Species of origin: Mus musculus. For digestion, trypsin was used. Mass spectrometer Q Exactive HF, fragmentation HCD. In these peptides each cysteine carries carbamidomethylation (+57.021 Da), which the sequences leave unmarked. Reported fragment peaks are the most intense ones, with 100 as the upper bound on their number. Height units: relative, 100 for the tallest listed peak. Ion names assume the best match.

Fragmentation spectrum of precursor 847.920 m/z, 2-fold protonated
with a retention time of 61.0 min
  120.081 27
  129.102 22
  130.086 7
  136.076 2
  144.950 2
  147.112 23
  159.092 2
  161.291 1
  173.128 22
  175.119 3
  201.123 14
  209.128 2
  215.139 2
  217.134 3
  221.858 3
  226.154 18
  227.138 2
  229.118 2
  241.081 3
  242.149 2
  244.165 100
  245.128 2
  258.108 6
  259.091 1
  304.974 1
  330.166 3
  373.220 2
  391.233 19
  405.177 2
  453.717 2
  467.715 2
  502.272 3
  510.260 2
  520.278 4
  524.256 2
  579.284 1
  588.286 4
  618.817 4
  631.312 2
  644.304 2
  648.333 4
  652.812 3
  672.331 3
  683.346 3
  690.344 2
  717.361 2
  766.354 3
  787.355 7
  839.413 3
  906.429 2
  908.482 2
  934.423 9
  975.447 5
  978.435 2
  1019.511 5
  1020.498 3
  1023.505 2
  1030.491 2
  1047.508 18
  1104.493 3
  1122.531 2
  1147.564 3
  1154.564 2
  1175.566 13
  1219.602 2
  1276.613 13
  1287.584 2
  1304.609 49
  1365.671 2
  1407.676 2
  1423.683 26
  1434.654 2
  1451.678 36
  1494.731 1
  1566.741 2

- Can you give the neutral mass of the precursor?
  First m/z − 1.00728, then × 2: 1693.825 Da.

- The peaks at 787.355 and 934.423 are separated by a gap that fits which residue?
  That is a gap of 147.068, so it matches phenylalanine (F) (residue mass 147.068).

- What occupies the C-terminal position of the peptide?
  K (lysine).

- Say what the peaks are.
  244.17: y2 | 1304.61: b11 | 1451.68: b12 | 120.08: Imm-F | 1423.68: a12 | 147.11: y1 | 129.10: y1-H2O | 173.13: a2 | 391.23: y3 | 226.15: y2-H2O | 1047.51: b9 | 201.12: b2 | 1276.61: a11 | 1175.57: b10 | 934.42: b8 | 130.09: y1-NH3 | 787.36: b7 | 258.11: internal-QE | 1019.51: a9 | 618.82: y10^2 | 520.28: y4 | 588.29: b10^2 | 648.33: y5 | 330.17: b3 | 766.35: b13-NH3^2 | 683.35: y11^2 | 839.41: parent-NH3^2 | 652.81: b11^2 | 241.08: internal-EE-H2O | 217.13: internal-FP-CO | 672.33: b6 | 1147.56: a10 | 245.13: internal-FP | 242.15: internal-IQ | 1287.58: b11-NH3 | 405.18: internal-QEF | 524.26: b9^2 | 467.72: b8^2 | 631.31: y5-NH3 | 908.48: y7 | 906.43: a8 | 1030.49: b9-NH3 | 1219.60: y10-NH3 | 1365.67: y11 | 227.14: y2-NH3 | 1023.51: y8 | 1434.65: b12-NH3 | 373.22: y3-H2O | 1494.73: y12 | 579.28: b10-H2O^2 | 259.09: internal-EE

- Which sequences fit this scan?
  - SLEEGRDFIQEFPK: 0.99